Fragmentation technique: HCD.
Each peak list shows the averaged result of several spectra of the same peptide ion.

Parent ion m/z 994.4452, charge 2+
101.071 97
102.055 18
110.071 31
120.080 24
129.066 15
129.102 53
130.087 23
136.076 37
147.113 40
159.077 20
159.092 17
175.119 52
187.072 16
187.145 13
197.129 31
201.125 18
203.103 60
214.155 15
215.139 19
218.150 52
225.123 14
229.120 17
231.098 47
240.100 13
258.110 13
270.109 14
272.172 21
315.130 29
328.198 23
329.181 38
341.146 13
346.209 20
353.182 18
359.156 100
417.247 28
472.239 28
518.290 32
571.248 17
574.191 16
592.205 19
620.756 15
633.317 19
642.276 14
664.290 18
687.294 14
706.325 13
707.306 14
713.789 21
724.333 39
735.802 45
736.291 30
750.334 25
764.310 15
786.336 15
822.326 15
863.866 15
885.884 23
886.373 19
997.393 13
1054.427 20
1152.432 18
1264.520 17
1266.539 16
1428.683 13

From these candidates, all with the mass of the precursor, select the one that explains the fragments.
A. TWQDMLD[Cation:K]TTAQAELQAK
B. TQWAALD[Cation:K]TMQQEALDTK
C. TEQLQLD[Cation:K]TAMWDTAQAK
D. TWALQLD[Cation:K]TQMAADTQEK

Answer: C

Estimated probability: 99%
Matched peaks: 147.113 [y1], 218.150 [y2], 346.209 [y3], 417.247 [y4], 518.290 [y5], 633.317 [y6], 231.098 [b2], 359.156 [b3], 472.239 [b4], 129.102 [y1-H2O], 130.087 [y1-NH3], 201.125 [y2-NH3], 328.198 [y3-H2O], 329.181 [y3-NH3], 341.146 [b3-H2O], 203.103 [a2], 101.071 [immonium Q], 102.055 [immonium E], 159.092 [immonium W]